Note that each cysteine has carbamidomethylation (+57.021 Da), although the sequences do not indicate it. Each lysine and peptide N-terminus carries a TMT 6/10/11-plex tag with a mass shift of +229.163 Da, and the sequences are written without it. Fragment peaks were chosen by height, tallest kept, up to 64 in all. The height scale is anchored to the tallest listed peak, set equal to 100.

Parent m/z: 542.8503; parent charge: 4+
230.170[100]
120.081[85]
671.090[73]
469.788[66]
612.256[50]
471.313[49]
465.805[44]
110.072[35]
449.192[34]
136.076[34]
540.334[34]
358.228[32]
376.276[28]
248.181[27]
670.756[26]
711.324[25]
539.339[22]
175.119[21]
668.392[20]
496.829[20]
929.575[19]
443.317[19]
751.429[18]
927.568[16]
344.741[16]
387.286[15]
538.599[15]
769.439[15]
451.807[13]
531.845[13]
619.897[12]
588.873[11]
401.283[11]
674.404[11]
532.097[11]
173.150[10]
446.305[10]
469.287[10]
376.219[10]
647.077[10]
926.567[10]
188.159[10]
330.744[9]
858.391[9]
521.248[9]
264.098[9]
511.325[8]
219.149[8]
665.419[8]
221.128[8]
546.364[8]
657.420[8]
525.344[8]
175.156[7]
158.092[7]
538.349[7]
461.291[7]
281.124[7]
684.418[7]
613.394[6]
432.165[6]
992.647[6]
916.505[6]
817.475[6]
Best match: TKIEFVTGTKK (prob. 99%)
Modified residues: only the fixed ones | Calculated mass: 2167.3752 Da | Error: -1.4 ppm | Backbone bonds with an ion: 8 of 10 | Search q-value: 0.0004 | From protein: SAP30-binding protein (Sap30bp, Q02614) | Observed mass: 2167.372 Da | Stretches of unproven order: G8-K10
Fragment matches: 230.17 is whole tag | 120.08 is F immonium | 465.81 is b4(2+) | 376.28 is y1 | 539.34 is b5(2+) | 496.83 is y5(2+) | 344.74 is b2(2+) | 538.60 is precursor-NH3(4+) | 619.90 is y7(2+) | 588.87 is b6(2+) | 401.28 is b3(2+) | 446.31 is y4(2+) | 546.36 is y6(2+) | 538.35 is precursor-H2O(4+) | 684.42 is y8(2+) | 613.39 is y10(3+) | 992.65 is y5

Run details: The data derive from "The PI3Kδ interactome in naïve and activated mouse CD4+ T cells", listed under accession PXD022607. This one is from Mus musculus. Proteins were proteolysed with trypsin. Which instrument and fragmentation? Q Exactive Plus and HCD.